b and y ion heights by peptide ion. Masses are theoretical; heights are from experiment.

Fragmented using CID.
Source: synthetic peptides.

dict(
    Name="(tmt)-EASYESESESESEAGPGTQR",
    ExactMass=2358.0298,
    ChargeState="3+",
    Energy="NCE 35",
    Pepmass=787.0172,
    mz=[303.178, 359.213, 404.225, 430.250, 461.247, 517.282, 558.299, 559.757, 615.321, 667.795, 680.345, 686.358, 732.316, 775.832, 809.388, 815.401, 896.420, 902.433, 1025.463, 1031.475, 1112.495, 1118.507, 1241.537, 1328.569, 1457.612, 1744.724],
    abundance=[4, 2, 9, 3, 1, 4, 67, 18, 100, 1, 7, 42, 2, 1, 20, 10, 5, 32, 31, 5, 7, 4, 25, 4, 9, 1],
    ann=["y2", "b1", "y3", "b2", "y4", "b3", "y5", "y11++", "y6", "y13++", "b4", "y7", "y14++", "y15++", "b5", "y8", "b6", "y9", "b7", "y10", "b8", "y11", "b9", "b10", "b11", "b14"]
)

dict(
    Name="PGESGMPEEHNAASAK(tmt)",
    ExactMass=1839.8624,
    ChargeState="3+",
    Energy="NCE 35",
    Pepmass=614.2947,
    mz=[284.124, 371.156, 376.276, 395.735, 428.178, 447.313, 464.264, 526.211, 528.785, 534.345, 559.218, 583.233, 593.307, 618.751, 641.833, 654.270, 656.271, 676.419, 697.786, 707.353, 733.304, 735.864, 779.380, 785.313, 790.462, 843.901, 872.412, 914.356, 927.521, 1051.415, 1056.564],
    abundance=[15, 6, 19, 1, 7, 21, 11, 15, 20, 62, 31, 49, 51, 7, 100, 30, 5, 25, 7, 10, 5, 28, 36, 8, 16, 12, 29, 5, 3, 4, 4],
    ann=["b3", "b4", "y1", "y6++", "b5", "y2", "y7++", "b10++", "y8++", "y3", "b6", "b11++", "y9++", "b12++", "y10++", "b13++", "b7", "y5", "b14++", "y11++", "b15++", "y12++", "y13++", "b8", "y6", "y14++", "y15++", "b9", "y7", "b10", "y8"]
)

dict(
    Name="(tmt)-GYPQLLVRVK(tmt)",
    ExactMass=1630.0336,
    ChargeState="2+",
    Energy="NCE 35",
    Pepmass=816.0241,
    mz=[287.192, 376.276, 422.303, 450.255, 475.344, 478.845, 542.874, 547.308, 578.856, 591.400, 628.390, 631.445, 672.932, 675.366, 730.514, 788.450, 843.598, 901.534, 956.682, 1000.603, 1084.740, 1156.704, 1181.793, 1255.772, 1344.856],
    abundance=[15, 17, 34, 44, 9, 1, 2, 1, 16, 18, 9, 13, 12, 11, 14, 14, 13, 11, 8, 8, 5, 9, 100, 9, 8],
    ann=["b1", "y1", "y5++", "b2", "y2", "y6++", "y7++", "b3", "b8++", "y8++", "b9++", "y3", "y9++", "b4", "y4", "b5", "y5", "b6", "y6", "b7", "y7", "b8", "y8", "b9", "y9"]
)

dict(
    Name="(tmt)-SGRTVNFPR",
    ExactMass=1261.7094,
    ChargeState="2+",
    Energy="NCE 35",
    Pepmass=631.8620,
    mz=[267.145, 272.172, 316.679, 317.202, 365.724, 374.224, 419.240, 422.746, 445.254, 473.764, 496.280, 530.325, 533.283, 544.806, 730.441, 733.399, 844.484, 889.500, 946.522, 991.552, 1088.605],
    abundance=[9, 18, 6, 9, 3, 9, 12, 21, 3, 47, 32, 26, 12, 100, 9, 35, 24, 6, 12, 26, 59],
    ann=["y4++", "y2", "y5++", "b1", "b5++", "b2", "y3", "b6++", "y7++", "y8++", "b7++", "b3", "y4", "b8++", "b5", "y6", "b6", "y7", "y8", "b7", "b8"]
)

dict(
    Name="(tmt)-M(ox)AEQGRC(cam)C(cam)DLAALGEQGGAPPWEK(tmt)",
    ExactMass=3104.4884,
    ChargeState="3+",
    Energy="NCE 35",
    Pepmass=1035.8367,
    mz=[376.276, 377.206, 443.255, 505.318, 677.281, 691.398, 733.823, 769.342, 788.450, 804.860, 861.402, 885.503, 889.913, 954.434, 956.540, 1013.562, 1014.507, 1018.464, 1046.974, 1070.583, 1075.485, 1111.004, 1159.530, 1198.642, 1327.684, 1353.555, 1365.617, 1384.706, 1466.639, 1752.948],
    abundance=[3, 1, 9, 2, 7, 2, 1, 2, 4, 6, 5, 31, 1, 7, 3, 6, 100, 8, 1, 6, 5, 29, 1, 3, 1, 2, 6, 4, 2, 3],
    ann=["y1", "b1", "y5++", "y2", "b9++", "y3", "b10++", "b11++", "y4", "b12++", "b13++", "y5", "b14++", "b15++", "y6", "y7", "y17++", "b16++", "b17++", "y8", "b18++", "b19++", "b20++", "y9", "y10", "b9", "b23++", "y11", "b10", "y15"]
)

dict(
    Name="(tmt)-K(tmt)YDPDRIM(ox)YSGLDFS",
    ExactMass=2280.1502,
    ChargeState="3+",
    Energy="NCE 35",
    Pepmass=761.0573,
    mz=[253.118, 433.263, 539.303, 617.353, 660.300, 673.895, 708.827, 747.413, 828.945, 865.518, 872.461, 900.971, 957.513, 1015.027, 1077.598, 1088.561, 1204.567, 1416.646],
    abundance=[1, 100, 8, 4, 1, 2, 11, 1, 2, 7, 3, 2, 10, 36, 1, 3, 2, 14],
    ann=["y2", "b3++", "b5++", "b6++", "y11++", "b7++", "y12++", "b8++", "b9++", "b3", "b10++", "b11++", "b12++", "b13++", "b5", "b14++", "y10", "y12"]
)

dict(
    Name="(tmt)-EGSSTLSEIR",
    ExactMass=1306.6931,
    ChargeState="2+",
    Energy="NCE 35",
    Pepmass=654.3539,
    mz=[288.203, 359.213, 359.708, 403.224, 416.234, 417.246, 446.740, 475.251, 503.266, 504.278, 590.298, 617.362, 691.346, 718.409, 804.430, 805.441, 891.462, 892.473, 949.495, 1020.505, 1133.589],
    abundance=[66, 14, 3, 15, 8, 3, 5, 5, 8, 7, 20, 15, 19, 5, 20, 12, 15, 10, 24, 100, 20],
    ann=["y2", "b1", "y6++", "y7++", "b2", "y3", "y8++", "y9++", "b3", "y4", "b4", "y5", "b5", "y6", "b6", "y7", "b7", "y8", "y9", "b8", "b9"]
)